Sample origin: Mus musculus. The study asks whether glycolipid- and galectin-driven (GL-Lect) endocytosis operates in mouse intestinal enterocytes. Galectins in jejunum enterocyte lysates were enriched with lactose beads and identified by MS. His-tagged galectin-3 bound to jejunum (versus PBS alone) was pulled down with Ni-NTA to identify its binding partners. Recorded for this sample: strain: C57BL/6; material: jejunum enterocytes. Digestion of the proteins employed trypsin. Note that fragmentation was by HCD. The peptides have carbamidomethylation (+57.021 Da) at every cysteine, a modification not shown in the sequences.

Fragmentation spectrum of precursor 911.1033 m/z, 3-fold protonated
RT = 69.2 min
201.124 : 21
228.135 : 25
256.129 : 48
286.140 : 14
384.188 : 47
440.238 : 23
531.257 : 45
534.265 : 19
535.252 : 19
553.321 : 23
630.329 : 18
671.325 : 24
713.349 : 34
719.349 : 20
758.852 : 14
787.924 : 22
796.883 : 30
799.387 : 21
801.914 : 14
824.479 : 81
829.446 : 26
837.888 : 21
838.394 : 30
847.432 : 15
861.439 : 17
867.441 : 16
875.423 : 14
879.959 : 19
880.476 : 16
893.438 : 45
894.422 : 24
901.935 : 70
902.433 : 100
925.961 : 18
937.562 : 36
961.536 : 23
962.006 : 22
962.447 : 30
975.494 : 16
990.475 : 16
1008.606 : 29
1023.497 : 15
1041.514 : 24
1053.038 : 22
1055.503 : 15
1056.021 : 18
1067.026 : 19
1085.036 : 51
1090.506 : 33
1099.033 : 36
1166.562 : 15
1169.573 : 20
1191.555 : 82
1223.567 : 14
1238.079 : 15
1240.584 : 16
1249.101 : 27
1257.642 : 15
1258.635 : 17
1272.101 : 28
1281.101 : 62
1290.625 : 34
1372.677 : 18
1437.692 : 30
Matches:
1) AVS(fo)GGYSCVTM(ox)GGDHSLAIGTIIGHAR (prob. 25%)
2) AVSGGYSCVT(fo)M(ox)GGDHSLAIGTIIGHAR (prob. 10%)
3) something else (prob. 65%)
Too few site-determining ions to place the modification firmly.
Measured neutral mass: 2730.288 Da
Assigned peaks for the first candidate: 440.238 = y4; 553.321 = y5; 824.479 = y8; 937.562 = y9; 1008.606 = y10; 787.924 = y16^2; 861.439 = y17^2; 1041.514 = y20^2; 1085.036 = y21^2; 1166.562 = y22^2; 1223.567 = y24^2; 1281.101 = y25^2; 286.140 = b3; 829.446 = y17-CH4SO^2; 1053.038 = y21-CH4SO^2; 1249.101 = y25-CH4SO^2; 1272.101 = y25-H2O^2